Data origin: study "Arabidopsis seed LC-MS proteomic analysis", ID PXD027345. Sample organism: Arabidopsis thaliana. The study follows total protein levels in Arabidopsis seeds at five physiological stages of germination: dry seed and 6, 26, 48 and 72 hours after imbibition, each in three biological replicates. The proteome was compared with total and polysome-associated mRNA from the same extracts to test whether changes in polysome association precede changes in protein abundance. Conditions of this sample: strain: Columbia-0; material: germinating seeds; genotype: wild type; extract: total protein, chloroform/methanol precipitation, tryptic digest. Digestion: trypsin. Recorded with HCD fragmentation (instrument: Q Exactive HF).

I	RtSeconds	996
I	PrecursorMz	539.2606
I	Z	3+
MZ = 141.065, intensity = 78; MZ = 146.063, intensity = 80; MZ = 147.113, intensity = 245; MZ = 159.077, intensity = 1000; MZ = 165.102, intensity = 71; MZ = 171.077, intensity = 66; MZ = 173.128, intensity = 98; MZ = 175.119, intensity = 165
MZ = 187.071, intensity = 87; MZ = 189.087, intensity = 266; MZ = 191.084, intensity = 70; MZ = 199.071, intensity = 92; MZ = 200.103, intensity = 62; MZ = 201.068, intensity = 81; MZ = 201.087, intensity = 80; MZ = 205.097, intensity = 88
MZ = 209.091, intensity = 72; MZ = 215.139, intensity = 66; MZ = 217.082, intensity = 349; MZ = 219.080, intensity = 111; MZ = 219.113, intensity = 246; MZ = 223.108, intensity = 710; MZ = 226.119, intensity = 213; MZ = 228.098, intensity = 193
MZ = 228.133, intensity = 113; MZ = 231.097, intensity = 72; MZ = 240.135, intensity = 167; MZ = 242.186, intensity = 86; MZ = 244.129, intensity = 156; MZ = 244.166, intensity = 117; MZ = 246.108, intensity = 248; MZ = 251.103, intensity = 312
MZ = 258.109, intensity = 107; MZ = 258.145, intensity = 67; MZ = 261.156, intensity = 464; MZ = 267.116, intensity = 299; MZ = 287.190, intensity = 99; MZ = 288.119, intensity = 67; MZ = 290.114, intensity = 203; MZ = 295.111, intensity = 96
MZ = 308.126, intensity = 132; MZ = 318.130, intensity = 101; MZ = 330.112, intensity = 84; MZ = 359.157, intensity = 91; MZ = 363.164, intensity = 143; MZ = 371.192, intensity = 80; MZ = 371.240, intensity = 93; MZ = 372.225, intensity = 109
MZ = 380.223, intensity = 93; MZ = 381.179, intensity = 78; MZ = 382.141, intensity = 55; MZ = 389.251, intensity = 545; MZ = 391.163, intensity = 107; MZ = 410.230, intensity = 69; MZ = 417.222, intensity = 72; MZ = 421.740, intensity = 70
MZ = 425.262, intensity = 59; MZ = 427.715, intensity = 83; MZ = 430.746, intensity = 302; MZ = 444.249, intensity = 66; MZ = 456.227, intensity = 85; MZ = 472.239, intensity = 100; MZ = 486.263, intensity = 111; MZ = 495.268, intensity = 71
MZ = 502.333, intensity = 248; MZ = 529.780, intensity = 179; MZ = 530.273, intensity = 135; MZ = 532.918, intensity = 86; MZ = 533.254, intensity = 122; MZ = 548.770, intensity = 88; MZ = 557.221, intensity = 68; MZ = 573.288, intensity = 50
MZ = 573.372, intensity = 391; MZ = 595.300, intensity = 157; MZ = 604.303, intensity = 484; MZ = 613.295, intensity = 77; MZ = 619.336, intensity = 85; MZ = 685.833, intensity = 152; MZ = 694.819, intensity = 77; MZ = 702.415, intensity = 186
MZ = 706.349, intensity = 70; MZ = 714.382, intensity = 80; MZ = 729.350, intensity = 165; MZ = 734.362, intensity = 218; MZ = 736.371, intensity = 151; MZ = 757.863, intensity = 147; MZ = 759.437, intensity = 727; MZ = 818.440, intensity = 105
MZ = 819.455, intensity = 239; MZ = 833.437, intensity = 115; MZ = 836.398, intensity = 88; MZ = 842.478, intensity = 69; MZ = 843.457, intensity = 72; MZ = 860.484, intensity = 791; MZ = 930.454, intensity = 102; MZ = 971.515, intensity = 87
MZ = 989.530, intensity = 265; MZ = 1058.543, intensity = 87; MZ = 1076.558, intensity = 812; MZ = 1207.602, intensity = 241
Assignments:
- b2-H2O, 141.065
- y1, 147.113
- b2, 159.077
- int. GE, 187.071
- int. SE-CO, 189.087
- int. MS-CO, 191.084
- int. SE-H2O, 199.071
- int. MS-H2O, 201.068
- int. EA, 201.087
- int. SE, 217.082
- int. MS, 219.080
- int. SY-CO, 223.108
- b3-H2O, 228.098
- int. ET, 231.097
- int. IK, 242.186
- y2-NH3, 244.129
- b3, 246.108
- int. SY, 251.103
- int. GEA, 258.109
- y2, 261.156
- int. YM-CO, 267.116
- y5++, 287.190
- int. ETG, 288.119
- int. GSY-H2O, 290.114
- int. YM, 295.111
- int. GSY, 308.126
- int. SET, 318.130
- int. TGEA, 359.157
- int. GEAI, 371.192
- y3-H2O, 371.240
- y3-NH3, 372.225
- y7++, 380.223
- int. SYM, 382.141
- y3, 389.251
- b4-H2O, 391.163
- y8-H2O++, 421.740
- y8++, 430.746
- y9-H2O++, 486.263
- y9++, 495.268
- y4, 502.333
- y10-H2O++, 529.780
- y10-NH3++, 530.273
- precursor-H2O+++, 533.254
- y5, 573.372
- y11-H2O++, 595.300
- y11++, 604.303
- y12++, 685.833
- y6, 702.415
- y13++, 729.350
- y14++, 757.863
- y7, 759.437
- y8-H2O, 842.478
- y8-NH3, 843.457
- y8, 860.484
- y9-H2O, 971.515
- y9, 989.530
- y10-H2O, 1058.543
- y10, 1076.558
- y11, 1207.602
Best match: TGSYMSETGEAIKNK
Posterior probability: 99%
Other possibilities: none close
Modifications: none
Elemental formula: C67H110N18O26S
Error: +2.5 ppm
Intensity explained: 76%
Bond coverage: 14 of 14
Neutral mass: 1614.760 Da